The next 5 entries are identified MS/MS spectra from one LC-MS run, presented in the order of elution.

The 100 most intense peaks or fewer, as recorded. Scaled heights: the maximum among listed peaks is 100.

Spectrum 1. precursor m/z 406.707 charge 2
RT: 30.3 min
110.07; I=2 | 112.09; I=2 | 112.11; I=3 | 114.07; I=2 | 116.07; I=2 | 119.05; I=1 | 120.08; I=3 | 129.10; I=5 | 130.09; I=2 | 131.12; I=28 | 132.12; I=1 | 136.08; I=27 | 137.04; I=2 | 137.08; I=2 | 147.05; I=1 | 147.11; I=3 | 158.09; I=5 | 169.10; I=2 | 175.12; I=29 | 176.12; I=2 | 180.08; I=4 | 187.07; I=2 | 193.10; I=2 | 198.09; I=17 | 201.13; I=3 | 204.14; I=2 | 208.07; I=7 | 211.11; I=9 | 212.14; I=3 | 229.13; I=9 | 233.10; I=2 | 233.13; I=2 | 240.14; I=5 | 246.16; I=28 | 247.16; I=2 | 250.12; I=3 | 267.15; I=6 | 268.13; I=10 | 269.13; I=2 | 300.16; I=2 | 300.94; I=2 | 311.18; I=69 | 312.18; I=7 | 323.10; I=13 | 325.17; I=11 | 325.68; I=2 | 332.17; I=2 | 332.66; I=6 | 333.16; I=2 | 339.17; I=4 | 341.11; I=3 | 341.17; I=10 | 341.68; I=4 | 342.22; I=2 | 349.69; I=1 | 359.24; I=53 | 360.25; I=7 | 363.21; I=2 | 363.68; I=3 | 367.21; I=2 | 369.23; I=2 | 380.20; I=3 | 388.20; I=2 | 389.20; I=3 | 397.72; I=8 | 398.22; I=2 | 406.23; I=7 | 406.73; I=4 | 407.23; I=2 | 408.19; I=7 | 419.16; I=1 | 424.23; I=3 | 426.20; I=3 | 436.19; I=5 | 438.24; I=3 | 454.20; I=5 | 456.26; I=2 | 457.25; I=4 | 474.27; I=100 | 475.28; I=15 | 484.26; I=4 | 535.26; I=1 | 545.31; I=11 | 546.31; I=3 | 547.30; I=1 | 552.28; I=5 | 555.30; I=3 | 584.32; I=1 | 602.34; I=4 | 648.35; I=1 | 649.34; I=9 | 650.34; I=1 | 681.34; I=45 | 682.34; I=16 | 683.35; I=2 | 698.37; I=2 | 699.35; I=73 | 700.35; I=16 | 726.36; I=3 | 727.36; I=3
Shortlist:
  YPNGFSK (confidence 90%)
Fragment annotation: 136.08: imm Y | 325.17: y6^2 | 268.13: y5-NH3^2 | 649.34: y6 | 211.11: y4-NH3^2 | 129.10: y1-H2O | 552.28: y5 | 147.11: y1 | 120.08: imm F | 438.24: y4 | 325.68: y6^2 isotope | 130.09: y1-NH3 | 137.08: imm Y isotope | 363.21: y3-H2O | 233.13: a2 | 650.34: y6 isotope | 535.26: y5-NH3

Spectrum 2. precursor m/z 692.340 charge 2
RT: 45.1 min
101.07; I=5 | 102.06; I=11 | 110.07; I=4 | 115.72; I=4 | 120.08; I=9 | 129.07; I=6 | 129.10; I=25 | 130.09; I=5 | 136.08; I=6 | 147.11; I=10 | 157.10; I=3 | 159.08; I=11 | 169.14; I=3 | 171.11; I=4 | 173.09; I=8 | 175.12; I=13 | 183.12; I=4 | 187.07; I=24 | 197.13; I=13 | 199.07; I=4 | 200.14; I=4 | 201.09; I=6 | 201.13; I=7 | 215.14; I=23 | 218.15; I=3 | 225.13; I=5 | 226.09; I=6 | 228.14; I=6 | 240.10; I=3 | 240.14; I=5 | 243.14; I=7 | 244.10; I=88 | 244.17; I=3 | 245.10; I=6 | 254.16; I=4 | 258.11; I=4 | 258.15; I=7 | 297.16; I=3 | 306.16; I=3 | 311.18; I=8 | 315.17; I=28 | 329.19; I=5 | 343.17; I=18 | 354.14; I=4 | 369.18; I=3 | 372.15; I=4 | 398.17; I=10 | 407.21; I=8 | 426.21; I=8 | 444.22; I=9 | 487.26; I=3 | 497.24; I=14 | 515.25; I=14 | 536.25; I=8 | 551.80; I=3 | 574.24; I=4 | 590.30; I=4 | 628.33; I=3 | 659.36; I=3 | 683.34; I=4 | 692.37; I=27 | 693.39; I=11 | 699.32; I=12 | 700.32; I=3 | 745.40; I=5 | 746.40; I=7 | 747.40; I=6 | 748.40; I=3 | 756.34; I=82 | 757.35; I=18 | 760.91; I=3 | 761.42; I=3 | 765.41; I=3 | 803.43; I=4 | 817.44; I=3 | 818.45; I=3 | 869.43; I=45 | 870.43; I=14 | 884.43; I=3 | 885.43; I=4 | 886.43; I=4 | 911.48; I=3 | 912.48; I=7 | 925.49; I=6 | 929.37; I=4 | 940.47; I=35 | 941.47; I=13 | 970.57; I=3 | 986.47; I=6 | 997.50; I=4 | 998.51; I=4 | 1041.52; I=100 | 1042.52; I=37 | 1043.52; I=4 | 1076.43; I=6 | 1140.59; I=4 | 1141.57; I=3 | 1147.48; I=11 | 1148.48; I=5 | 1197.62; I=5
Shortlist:
  DAGVTAIGYETMR (confidence 99%)
Fragment annotation: 1041.52: y9 | 244.10: b3 | 756.34: y6 | 869.43: y7 | 1042.52: y9 isotope | 940.47: y8 | 315.17: a4 | 129.10: int(GV-CO) | 187.07: b2 | 343.17: b4 | 757.35: y6 isotope | 497.24: b6-H2O | 870.43: y7 isotope | 515.25: b6 | 175.12: y1 | 941.47: y8 isotope | 699.32: y5 | 159.08: a2 | 102.06: imm E | 444.22: b5 | 426.21: b5-H2O | 407.21: y3 | 173.09: int(TA) | 536.25: y4 | 258.15: int(GVT) | 201.13: int(VT) | 228.14: int(AGV) | 136.08: imm Y | 226.09: b3-H2O | 245.10: b3 isotope | 129.07: int(AG) | 101.07: int(AG-CO) | 329.19: int(AGVT) | 1197.62: y11 | 240.14: int(GVT-H2O) | 171.11: int(IG) | 590.30: y11-H2O^2 | 1043.52: y9 2nd isotope | 1140.59: y10 | 183.12: int(VT-H2O) | 683.34: precursor-H2O^2 | 157.10: int(GV) | 487.26: a6 | 306.16: y2 | 700.32: y5 isotope | 628.33: b7

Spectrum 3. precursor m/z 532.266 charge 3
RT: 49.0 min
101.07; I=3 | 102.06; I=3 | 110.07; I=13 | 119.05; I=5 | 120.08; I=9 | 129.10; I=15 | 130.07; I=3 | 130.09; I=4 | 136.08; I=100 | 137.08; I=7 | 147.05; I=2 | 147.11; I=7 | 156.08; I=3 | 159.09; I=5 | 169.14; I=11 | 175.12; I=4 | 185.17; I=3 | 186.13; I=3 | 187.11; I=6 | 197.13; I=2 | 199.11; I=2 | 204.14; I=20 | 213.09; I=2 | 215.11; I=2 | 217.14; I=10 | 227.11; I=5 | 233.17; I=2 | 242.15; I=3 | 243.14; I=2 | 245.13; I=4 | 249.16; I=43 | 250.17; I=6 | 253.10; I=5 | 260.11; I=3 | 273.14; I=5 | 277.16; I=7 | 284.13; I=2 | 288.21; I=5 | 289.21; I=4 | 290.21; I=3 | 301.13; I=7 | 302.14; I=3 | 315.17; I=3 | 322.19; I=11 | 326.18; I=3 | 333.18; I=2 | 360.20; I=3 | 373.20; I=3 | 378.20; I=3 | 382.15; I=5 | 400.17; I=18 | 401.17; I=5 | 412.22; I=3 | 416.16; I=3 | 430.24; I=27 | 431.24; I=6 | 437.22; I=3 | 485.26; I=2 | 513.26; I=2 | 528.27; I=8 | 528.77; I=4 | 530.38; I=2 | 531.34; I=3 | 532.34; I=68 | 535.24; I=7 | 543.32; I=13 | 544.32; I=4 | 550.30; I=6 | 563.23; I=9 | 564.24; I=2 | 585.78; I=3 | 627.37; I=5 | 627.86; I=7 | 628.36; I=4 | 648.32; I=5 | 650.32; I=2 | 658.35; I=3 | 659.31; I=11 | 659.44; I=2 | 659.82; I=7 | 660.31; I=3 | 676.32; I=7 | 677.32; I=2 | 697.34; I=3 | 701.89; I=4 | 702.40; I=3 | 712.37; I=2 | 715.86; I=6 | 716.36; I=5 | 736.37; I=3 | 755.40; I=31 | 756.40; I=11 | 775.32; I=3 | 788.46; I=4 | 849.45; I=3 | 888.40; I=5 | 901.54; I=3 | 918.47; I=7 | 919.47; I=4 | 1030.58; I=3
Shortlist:
  YLFDHYPDLPEGK with an M+1 precursor (confidence 90%)
Fragment annotation: 136.08: imm Y | 249.16: a2 | 755.40: y7 | 430.24: y4 | 204.14: y2 | 400.17: int(FDH) | 129.10: y1-H2O | 543.32: y5 | 110.07: imm H | 756.40: y7 isotope | 659.31: y11^2 | 120.08: imm F | 563.23: int(FDHY) | 528.27: y9^2 | 277.16: b2 | 918.47: y8 | 676.32: b5 | 137.08: imm Y isotope | 301.13: int(HY) | 659.82: y11^2 isotope | 147.11: y1 | 431.24: y4 isotope | 250.17: a2 isotope | 187.11: y2-NH3 | 715.86: y12^2 | 253.10: int(DH) | 648.32: a5 | 227.11: int(PE) | 716.36: y12^2 isotope | 273.14: int(HY-CO) | 401.17: int(FDH) isotope | 528.77: y9^2 isotope | 919.47: y8 isotope | 130.09: y1-NH3 | 544.32: y5 isotope | 416.16: int(DHY) | 186.13: y2-H2O | 412.22: y4-H2O | 585.78: y10^2 | 315.17: y3-H2O | 660.31: y11^2 2nd isotope | 658.35: y6 | 378.20: y7^2 | 102.06: imm E | 326.18: int(PDL) | 302.14: int(HY) isotope | 284.13: int(PEG) | 677.32: b5 isotope | 199.11: int(PE-CO) | 333.18: y3 | 513.26: int(LFDH) | 213.09: int(PD) | 564.24: int(FDHY) isotope | 650.32: y11-H2O^2

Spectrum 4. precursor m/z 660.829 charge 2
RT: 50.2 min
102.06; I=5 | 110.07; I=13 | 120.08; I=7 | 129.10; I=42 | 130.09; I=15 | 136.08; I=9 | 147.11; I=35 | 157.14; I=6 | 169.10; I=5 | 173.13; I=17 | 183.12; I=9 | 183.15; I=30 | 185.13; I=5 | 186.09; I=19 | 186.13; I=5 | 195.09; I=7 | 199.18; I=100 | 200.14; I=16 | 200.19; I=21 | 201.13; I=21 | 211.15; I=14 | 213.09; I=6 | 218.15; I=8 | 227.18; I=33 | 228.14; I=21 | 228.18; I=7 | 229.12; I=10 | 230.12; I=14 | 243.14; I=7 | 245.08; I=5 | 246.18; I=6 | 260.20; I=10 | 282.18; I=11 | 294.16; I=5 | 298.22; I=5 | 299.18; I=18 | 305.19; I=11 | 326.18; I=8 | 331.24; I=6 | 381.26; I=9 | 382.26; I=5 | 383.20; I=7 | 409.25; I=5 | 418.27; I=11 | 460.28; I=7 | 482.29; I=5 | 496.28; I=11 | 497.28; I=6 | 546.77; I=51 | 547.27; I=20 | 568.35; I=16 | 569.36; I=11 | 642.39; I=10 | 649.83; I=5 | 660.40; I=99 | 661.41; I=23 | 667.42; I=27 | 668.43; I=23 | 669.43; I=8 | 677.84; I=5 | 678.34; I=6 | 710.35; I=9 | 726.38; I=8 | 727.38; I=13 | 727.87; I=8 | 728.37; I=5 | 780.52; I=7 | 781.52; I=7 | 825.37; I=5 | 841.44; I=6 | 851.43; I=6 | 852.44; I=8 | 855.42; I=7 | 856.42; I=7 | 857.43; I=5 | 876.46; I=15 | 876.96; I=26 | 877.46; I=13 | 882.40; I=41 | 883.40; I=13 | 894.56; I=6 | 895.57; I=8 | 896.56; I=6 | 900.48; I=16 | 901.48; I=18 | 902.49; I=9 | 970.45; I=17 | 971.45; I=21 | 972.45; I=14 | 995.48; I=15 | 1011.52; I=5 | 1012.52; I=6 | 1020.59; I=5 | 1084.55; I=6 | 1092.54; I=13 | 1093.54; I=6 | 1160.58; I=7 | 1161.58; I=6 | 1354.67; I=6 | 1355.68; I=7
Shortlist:
  LDPLGDFSEEAK (confidence 99%)
Fragment annotation: 546.77: y10^2 | 129.10: y1-H2O | 882.40: y8 | 147.11: y1 | 201.13: a2 | 547.27: y10^2 isotope | 200.14: y2-H2O | 995.48: y9 | 130.09: y1-NH3 | 1092.54: y10 | 883.40: y8 isotope | 496.28: b5 | 229.12: b2 | 710.35: y6 | 218.15: y2 | 326.18: b3 | 120.08: imm F | 383.20: int(DPLG) | 497.28: b5 isotope | 1093.54: y10 isotope | 825.37: y7 | 102.06: imm E
Probably mixed in: LIANIVGHMQPVEDEAIK, charge 3, m/z 659.70; its peaks: 227.18: b2 | 260.20: y2 | 298.22: b3 | 331.24: y3 | 460.28: y4 | 900.48: y8

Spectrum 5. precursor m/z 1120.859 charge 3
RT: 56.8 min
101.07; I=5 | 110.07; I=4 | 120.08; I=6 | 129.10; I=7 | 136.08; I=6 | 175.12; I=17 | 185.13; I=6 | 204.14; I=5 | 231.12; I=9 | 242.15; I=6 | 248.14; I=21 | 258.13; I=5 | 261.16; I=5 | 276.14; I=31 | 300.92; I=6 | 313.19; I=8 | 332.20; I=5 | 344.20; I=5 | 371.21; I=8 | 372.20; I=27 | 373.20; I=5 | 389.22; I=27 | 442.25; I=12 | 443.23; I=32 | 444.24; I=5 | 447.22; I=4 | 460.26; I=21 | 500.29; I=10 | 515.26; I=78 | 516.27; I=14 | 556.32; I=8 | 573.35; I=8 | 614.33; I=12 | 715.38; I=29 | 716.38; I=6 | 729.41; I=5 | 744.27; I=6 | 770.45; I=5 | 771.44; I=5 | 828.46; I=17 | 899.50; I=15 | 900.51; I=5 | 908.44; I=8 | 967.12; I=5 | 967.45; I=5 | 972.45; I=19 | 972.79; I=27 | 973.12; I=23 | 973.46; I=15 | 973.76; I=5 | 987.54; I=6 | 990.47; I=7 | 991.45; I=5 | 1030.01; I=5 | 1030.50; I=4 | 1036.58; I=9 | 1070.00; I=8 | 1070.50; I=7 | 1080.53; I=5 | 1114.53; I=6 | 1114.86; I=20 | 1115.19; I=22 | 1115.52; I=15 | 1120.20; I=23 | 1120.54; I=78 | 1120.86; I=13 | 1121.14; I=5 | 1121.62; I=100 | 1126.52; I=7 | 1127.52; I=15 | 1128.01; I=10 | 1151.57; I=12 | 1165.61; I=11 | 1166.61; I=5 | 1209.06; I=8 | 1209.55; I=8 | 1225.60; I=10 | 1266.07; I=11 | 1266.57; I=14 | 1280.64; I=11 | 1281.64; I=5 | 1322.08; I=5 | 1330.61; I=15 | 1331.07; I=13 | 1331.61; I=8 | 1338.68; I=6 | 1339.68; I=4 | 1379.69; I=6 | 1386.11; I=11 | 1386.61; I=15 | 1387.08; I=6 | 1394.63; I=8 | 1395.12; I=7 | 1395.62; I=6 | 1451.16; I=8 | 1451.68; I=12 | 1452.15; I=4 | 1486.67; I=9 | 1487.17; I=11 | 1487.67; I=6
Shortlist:
  QFIALQENYDC[Carbamidomethyl]YYC[Carbamidomethyl]IVDEHAITVPQDR (confidence 99%)
Fragment annotation: 515.26: y4 | 443.23: b4-NH3 | 276.14: b2 | 715.38: y6 | 372.20: b3-NH3 | 389.22: b3 | 1115.19: precursor-H2O^3 isotope | 460.26: b4 | 248.14: a2 | 1114.86: precursor-H2O^3 | 828.46: y7 | 175.12: y1 | 1127.52: y18^2 | 899.50: y8 | 1115.52: precursor-H2O^3 2nd isotope | 1386.61: y22-NH3^2 isotope | 1330.61: y21^2 | 516.27: y4 isotope | 1266.57: y20^2 isotope | 1120.86: precursor^3 | 614.33: y5 | 442.25: b4-H2O | 1487.17: y24^2 isotope | 1266.07: y20^2 | 1386.11: y22-NH3^2 | 1165.61: y10 | 1280.64: y11 | 1128.01: y18^2 isotope | 1036.58: y9 | 1486.67: y24^2 | 1070.00: y17^2 | 908.44: y15^2 | 1209.55: y19^2 isotope | 313.19: int(ALQ) | 556.32: b5-NH3 | 573.35: b5 | 1451.16: y23^2 | 371.21: b3-H2O | 1394.63: y22^2 | 1209.06: y19^2 | 1070.50: y17^2 isotope | 716.38: y6 isotope | 1379.69: y12 | 136.08: imm Y | 120.08: imm F | 1487.67: y24^2 2nd isotope | 242.15: int(LQ) | 185.13: int(IA) | 991.45: y24^3 | 101.07: a1 | 444.24: b4-NH3 isotope | 261.16: int(FI) | 332.20: int(FIA) | 1166.61: y10 isotope | 373.20: b3-NH3 isotope | 258.13: y4^2 | 900.51: y8 isotope | 1281.64: y11 isotope | 110.07: imm H

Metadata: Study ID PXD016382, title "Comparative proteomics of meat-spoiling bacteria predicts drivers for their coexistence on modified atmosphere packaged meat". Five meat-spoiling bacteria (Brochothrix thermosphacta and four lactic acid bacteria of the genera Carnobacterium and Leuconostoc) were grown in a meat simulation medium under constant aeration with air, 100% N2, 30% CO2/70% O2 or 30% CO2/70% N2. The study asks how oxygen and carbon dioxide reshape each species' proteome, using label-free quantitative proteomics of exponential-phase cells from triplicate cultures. The sample: material: bacterial cells; medium: meat simulation medium; time: exponential growth phase. Proteolysis: trypsin. How were the spectra acquired? On Q Exactive HF-X, using HCD.